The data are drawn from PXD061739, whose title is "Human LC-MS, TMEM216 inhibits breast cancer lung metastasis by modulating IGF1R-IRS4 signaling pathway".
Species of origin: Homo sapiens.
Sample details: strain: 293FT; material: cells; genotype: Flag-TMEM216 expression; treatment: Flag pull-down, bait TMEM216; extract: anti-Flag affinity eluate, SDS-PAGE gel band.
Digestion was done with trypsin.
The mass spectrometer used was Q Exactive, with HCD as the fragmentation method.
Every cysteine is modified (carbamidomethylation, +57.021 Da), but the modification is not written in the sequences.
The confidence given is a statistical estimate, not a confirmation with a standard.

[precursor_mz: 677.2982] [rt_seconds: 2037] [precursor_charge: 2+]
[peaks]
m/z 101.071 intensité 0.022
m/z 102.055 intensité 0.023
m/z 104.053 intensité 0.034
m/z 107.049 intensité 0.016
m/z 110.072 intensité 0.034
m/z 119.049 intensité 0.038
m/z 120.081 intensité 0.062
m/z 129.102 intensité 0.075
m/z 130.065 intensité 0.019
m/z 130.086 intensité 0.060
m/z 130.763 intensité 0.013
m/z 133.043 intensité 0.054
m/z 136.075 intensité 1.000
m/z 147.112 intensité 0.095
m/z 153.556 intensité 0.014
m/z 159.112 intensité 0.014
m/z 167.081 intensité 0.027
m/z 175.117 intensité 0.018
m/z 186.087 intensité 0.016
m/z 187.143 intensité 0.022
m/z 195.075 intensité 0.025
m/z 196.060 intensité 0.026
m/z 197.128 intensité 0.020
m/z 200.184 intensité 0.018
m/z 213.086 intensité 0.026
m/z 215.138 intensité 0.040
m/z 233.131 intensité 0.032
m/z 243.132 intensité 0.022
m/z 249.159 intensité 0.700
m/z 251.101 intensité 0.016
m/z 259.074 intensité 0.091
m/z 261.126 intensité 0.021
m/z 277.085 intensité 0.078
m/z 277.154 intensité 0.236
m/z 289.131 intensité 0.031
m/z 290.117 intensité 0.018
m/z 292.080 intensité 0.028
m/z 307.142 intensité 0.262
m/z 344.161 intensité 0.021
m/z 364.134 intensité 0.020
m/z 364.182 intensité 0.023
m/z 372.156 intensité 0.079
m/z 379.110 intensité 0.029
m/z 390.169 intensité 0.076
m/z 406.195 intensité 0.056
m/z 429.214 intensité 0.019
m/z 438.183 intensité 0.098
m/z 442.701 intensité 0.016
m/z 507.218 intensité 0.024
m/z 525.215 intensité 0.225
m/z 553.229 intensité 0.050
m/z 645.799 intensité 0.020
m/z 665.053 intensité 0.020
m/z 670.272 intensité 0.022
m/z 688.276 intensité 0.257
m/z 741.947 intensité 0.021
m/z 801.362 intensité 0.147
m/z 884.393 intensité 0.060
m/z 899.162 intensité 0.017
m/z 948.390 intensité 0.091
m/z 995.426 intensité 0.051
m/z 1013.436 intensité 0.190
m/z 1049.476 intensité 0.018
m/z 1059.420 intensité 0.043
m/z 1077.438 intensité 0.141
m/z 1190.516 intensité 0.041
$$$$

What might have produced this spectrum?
{"YLEM[Oxidation]IYSMCK": "99%"}

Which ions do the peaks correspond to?
immonium E = 102.055; immonium M = 104.053; y1-18 = 129.102; y1-17 = 130.086; immonium C(cam) = 133.043; immonium Y = 136.075; y1 = 147.112; internal LE-28 = 215.138; internal M[Oxidation]I-28 = 233.131; internal LE = 243.132; a2 = 249.159; internal YS = 251.101; internal EM[Oxidation]-18 = 259.074; internal M[Oxidation]I = 261.126; internal EM[Oxidation] = 277.085; b2 = 277.154; y2-18 = 289.131; y2-17 = 290.117; internal MC = 292.080; y2 = 307.142; internal LEM[Oxidation]-18 = 372.156; internal SMC = 379.110; internal LEM[Oxidation] = 390.169; b3 = 406.195; y3 = 438.183; y4 = 525.215; b4 = 553.229; y5-18 = 670.272; y5 = 688.276; y6 = 801.362; y7-64 = 884.393; y7 = 948.390; y8-64 = 1013.436; y8-18 = 1059.420; y8 = 1077.438; y9 = 1190.516